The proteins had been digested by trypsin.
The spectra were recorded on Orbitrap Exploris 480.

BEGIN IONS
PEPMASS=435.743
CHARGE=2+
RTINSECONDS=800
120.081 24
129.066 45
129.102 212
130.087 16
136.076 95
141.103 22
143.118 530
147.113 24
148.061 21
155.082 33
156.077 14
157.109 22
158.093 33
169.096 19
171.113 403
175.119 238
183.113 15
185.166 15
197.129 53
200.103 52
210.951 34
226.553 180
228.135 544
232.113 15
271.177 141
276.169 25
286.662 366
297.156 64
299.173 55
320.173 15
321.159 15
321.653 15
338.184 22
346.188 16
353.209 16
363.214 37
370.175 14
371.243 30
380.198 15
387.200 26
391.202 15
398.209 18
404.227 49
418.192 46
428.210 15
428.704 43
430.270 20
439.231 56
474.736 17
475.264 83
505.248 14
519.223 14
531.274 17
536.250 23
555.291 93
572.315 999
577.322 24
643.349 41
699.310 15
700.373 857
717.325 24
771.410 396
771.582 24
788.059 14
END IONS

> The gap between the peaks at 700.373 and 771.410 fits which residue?
The separation is 71.037, consistent with alanine (A) at residue mass 71.037.

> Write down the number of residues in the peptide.
9 residues.

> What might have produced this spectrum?
VAGAPAQTR, firm

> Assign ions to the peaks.
129.066 → AG internal
141.103 → AP-CO internal
143.118 → a2
157.109 → y1-H2O
158.093 → y1-NH3
169.096 → AP internal
171.113 → b2
175.119 → y1
200.103 → AQ internal
228.135 → b3
271.177 → a4
276.169 → y2
286.662 → y5++
297.156 → PAQ internal
299.173 → b4
387.200 → y3-NH3
404.227 → y3
475.264 → y4
555.291 → y5-NH3
572.315 → y5
643.349 → y6
700.373 → y7
771.410 → y8

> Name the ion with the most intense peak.
For m/z 572.315, the assignment is y5: the last 5 residues (PAQTR), charge 1+.

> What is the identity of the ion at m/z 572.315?
The peak at m/z 572.315 is assigned to y5, which represents the last 5 residues (PAQTR), charge 1+.

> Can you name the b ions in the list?
b2, b3 and b4.